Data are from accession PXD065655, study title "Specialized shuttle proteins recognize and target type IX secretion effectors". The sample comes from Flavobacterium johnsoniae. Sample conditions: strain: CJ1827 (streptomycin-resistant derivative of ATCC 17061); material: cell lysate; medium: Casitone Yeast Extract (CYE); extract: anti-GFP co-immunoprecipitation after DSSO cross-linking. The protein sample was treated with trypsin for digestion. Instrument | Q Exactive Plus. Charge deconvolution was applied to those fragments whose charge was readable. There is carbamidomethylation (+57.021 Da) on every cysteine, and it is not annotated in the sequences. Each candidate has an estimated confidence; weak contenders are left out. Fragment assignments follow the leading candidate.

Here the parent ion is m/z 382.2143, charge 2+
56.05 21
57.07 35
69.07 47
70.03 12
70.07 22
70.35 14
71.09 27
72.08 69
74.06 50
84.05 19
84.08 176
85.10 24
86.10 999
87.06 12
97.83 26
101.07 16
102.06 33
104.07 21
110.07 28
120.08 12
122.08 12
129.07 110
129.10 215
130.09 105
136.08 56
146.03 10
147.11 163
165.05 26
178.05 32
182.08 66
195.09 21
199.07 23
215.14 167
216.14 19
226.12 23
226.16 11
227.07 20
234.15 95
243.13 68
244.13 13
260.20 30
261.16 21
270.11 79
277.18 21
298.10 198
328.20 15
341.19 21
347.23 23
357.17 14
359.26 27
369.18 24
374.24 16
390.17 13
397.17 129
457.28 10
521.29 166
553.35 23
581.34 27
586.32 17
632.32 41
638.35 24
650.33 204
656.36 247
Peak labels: 86.10 immonium L/I, 129.10 y1-H2O, 650.33 y6, 84.08 immonium K-NH3, 215.14 a2, 521.29 y5, 147.11 y1, 130.09 y1-NH3, 234.15 y2, 243.13 b2, 632.32 y6-H2O, 102.06 immonium E, 347.23 y3, 84.05 immonium E-H2O
Top hit: IESSLSK (confidence 98%)
Modified residues: none
Formula: C32H58N8O13
Calculated mass: 762.4123 Da
Mass error: +2.2 ppm
Matched intensity: 57%
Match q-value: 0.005
Protein's organism: Flavobacterium johnsoniae
Order taken from the database: none